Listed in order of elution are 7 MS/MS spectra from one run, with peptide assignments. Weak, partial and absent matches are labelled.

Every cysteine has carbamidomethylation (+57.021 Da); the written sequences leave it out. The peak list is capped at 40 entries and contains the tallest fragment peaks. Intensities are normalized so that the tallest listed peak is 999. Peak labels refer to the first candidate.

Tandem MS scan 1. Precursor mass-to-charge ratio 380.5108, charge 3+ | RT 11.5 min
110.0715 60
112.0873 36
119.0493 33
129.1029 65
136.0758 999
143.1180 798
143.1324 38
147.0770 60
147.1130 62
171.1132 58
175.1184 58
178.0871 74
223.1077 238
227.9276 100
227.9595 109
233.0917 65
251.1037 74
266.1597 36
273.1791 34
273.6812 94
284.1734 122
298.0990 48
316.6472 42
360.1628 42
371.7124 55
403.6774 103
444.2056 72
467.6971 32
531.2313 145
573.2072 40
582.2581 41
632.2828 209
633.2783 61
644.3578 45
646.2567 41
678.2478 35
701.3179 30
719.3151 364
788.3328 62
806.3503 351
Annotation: 110.07 -> imm(H); 129.10 -> y(1)-H2O; 136.08 -> imm(Y); 143.12 -> a(2); 147.11 -> y(1); 171.11 -> b(2); 223.11 -> internal-YS-CO; 233.09 -> internal-YS-H2O; 251.10 -> internal-YS; 266.16 -> y(2)-H2O; 284.17 -> y(2); 298.10 -> internal-CH; 316.65 -> y(5)++; 360.16 -> y(6)++; 403.68 -> y(7)++; 444.21 -> y(3); 531.23 -> y(4); 632.28 -> y(5); 719.32 -> y(6); 788.33 -> y(7)-H2O; 806.35 -> y(7)
Matches:
1) GIYSSTSCHK	0.99
Mods: only the fixed ones; Theoretical neutral mass: 1138.5077 Da; Mass error: +2.5 ppm

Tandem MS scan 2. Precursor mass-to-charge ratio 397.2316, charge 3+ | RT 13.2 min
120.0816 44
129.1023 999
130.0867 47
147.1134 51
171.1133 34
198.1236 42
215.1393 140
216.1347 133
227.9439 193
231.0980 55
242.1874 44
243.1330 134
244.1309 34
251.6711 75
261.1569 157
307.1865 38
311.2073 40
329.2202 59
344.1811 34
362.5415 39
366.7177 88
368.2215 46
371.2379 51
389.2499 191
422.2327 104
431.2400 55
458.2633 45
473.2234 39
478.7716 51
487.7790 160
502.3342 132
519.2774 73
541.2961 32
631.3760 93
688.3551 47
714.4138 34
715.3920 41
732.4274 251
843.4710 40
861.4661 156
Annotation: 129.10 -> y(1)-H2O; 130.09 -> y(1)-NH3; 147.11 -> y(1); 198.12 -> b(2)-H2O; 215.14 -> internal-IE-CO; 216.13 -> b(2); 231.10 -> internal-ET; 242.19 -> internal-KI; 243.13 -> internal-IE; 244.13 -> y(2)-NH3; 251.67 -> y(4)++; 261.16 -> y(2); 307.19 -> y(5)-H2O++; 311.21 -> b(3)-H2O; 329.22 -> b(3); 344.18 -> internal-IET; 366.72 -> y(6)++; 368.22 -> y(9)+++; 389.25 -> y(3); 422.23 -> y(7)-H2O++; 431.24 -> y(7)++; 458.26 -> b(4); 473.22 -> internal-IETE; 478.77 -> y(8)-H2O++; 487.78 -> y(8)++; 502.33 -> y(4); 541.30 -> b(5)-H2O; 631.38 -> y(5); 688.36 -> b(6); 714.41 -> y(6)-H2O; 715.39 -> y(6)-NH3; 732.43 -> y(6); 843.47 -> y(7)-H2O; 861.47 -> y(7)
Matches:
1) SKIETEIKNK	0.75
2) SKIETELKNK	0.25

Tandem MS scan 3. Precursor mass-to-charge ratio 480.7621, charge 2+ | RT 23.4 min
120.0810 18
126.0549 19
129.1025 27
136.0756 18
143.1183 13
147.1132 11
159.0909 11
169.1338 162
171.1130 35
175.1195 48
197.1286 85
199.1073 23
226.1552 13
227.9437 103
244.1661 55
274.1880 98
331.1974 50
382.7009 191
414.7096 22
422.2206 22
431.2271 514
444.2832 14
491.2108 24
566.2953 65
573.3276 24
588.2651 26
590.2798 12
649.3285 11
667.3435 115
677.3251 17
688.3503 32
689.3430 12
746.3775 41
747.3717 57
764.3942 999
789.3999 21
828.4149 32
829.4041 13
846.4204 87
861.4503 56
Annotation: 136.08 -> imm(Y); 169.13 -> a(2); 171.11 -> internal-PT-CO; 175.12 -> y(1); 197.13 -> b(2); 199.11 -> internal-PT; 274.19 -> y(2); 382.70 -> y(6)++; 422.22 -> y(7)-H2O++; 431.23 -> y(7)++; 566.30 -> y(4); 588.27 -> internal-PPTYE; 590.28 -> internal-PTYEV; 649.33 -> y(5)-H2O; 667.34 -> y(5); 746.38 -> y(6)-H2O; 747.37 -> y(6)-NH3; 764.39 -> y(6); 861.45 -> y(7)
Matches:
1) VPPTYEVR	0.99
Mods: none; Theoretical neutral mass: 959.5076 Da; Mass error: +2.1 ppm

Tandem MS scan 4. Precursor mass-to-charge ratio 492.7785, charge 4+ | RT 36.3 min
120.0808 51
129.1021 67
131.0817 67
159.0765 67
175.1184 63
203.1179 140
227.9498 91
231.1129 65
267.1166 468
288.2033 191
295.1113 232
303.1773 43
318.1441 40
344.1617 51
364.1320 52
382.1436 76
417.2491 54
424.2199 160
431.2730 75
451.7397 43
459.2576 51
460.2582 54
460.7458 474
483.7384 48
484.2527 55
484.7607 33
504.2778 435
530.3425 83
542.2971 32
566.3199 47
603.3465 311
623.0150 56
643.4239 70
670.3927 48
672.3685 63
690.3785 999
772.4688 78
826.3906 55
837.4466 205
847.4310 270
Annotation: 131.08 -> a(2); 159.08 -> b(2); 175.12 -> y(1); 303.18 -> y(3); 431.27 -> y(4); 484.76 -> b(10)++; 530.34 -> y(5); 566.32 -> y(16)+++; 623.02 -> y(18)+++; 643.42 -> y(6); 772.47 -> y(7)
Matches:
1) TGILRGGPESEVEIVKGAR	0.90
Mods: none; Theoretical neutral mass: 1967.0800 Da; Mass error: +2.5 ppm
Likely co-fragmented peptide: M[Oxidation]FSVSELR (2+), giving 288.20 -> y(2); 295.11 -> b(2); 382.14 -> b(3); 504.28 -> y(4); 603.35 -> y(5); 690.38 -> y(6); 837.45 -> y(7)

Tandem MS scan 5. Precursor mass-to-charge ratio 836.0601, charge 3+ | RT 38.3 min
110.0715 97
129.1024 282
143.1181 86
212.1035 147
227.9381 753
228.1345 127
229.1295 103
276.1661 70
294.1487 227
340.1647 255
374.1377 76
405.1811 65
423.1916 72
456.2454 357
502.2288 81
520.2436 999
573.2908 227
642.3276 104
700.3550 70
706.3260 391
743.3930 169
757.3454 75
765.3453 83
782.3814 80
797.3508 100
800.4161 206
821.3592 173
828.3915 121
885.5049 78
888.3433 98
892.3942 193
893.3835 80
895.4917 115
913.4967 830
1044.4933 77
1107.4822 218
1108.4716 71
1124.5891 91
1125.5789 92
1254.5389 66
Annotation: 129.10 -> y(1)-H2O; 143.12 -> a(2); 212.10 -> internal-PN; 228.13 -> b(3); 294.15 -> y(2); 340.16 -> internal-PNQ; 374.14 -> internal-PEM[Oxidation]; 405.18 -> y(3)-H2O; 423.19 -> y(3); 456.25 -> y(4)-CH4SO; 502.23 -> y(4)-H2O; 520.24 -> y(4); 642.33 -> y(5)-CH4SO; 700.36 -> b(13)++; 706.33 -> y(5); 797.35 -> y(13)++; 800.42 -> b(8); 821.36 -> y(6); 828.39 -> y(7)-CH4SO; 885.50 -> a(9); 892.39 -> y(7); 895.49 -> b(9)-H2O; 913.50 -> b(9); 1107.48 -> y(9); 1124.59 -> b(11)
Matches:
1) GLGLKSDELPNQM[Oxidation]SQADWPEM[Oxidation]K	0.99
Mods: oxidation on M13 and oxidation on M21; Theoretical neutral mass: 2505.1516 Da; Mass error: +2.7 ppm

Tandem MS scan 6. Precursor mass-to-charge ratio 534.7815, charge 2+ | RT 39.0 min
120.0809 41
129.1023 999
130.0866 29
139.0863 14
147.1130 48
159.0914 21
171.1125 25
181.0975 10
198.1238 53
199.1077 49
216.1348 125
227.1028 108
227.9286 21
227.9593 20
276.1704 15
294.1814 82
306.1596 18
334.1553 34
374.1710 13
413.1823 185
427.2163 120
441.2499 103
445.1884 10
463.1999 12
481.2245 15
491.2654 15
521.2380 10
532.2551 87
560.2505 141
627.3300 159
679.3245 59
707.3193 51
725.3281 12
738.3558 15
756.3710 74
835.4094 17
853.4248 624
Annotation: 120.08 -> imm(F); 129.10 -> y(1)-H2O; 130.09 -> y(1)-NH3; 147.11 -> y(1); 159.09 -> imm(W); 198.12 -> b(2)-H2O; 199.11 -> b(2)-NH3; 216.13 -> b(2); 227.10 -> internal-PE; 276.17 -> y(2)-H2O; 294.18 -> y(2); 306.16 -> internal-WF-CO; 334.16 -> internal-WF; 413.18 -> internal-PEW; 427.22 -> y(6)++; 441.25 -> y(3); 445.19 -> internal-EWF-H2O; 463.20 -> internal-EWF; 481.22 -> internal-WFF; 491.27 -> y(7)++; 560.25 -> internal-PEWF; 627.33 -> y(4); 707.32 -> internal-PEWFF; 738.36 -> y(5)-H2O; 756.37 -> y(5); 835.41 -> y(6)-H2O; 853.42 -> y(6)
Matches:
1) SKPEWFFK	0.99
Mods: none; Theoretical neutral mass: 1067.5440 Da; Mass error: +4.1 ppm

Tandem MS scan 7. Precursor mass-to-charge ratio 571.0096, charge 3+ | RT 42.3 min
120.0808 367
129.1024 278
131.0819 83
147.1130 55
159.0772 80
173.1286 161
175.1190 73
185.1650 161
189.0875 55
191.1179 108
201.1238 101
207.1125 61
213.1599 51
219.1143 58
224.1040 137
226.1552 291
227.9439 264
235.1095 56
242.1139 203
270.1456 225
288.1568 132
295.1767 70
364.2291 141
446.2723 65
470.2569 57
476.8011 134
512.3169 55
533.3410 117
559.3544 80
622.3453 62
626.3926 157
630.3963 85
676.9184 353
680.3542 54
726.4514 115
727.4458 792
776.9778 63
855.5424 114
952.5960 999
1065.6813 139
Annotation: 131.08 -> a(2); 159.08 -> b(2); 173.13 -> internal-TV-CO; 175.12 -> y(1); 185.17 -> internal-VL-CO; 189.09 -> internal-TS; 201.12 -> internal-TV; 213.16 -> internal-VL; 226.16 -> internal-PK; 242.11 -> b(3)-H2O; 270.15 -> internal-VTS-H2O; 288.16 -> internal-VTS; 364.23 -> y(7)++; 446.27 -> y(4); 476.80 -> y(9)++; 533.34 -> y(10)++; 559.35 -> y(5); 626.39 -> y(12)++; 630.40 -> y(6); 676.92 -> y(13)++; 726.45 -> y(14)++; 727.45 -> y(7); 776.98 -> y(15)++; 855.54 -> y(8); 952.60 -> y(9); 1065.68 -> y(10)
Matches:
1) GTTVTSVLPKPALIASR	0.99
Mods: none; Theoretical neutral mass: 1710.0040 Da; Mass error: +1.8 ppm

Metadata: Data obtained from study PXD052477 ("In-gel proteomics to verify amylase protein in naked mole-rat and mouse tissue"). The study's record names Mus musculus and Heterocephalus glaber. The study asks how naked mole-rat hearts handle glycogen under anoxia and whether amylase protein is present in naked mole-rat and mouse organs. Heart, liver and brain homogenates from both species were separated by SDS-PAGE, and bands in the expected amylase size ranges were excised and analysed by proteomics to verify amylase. Recorded for this sample: extract: in-gel tryptic digest. Enzyme used for proteolysis: trypsin. Instrument: Orbitrap Exploris 480 (fragmentation by HCD).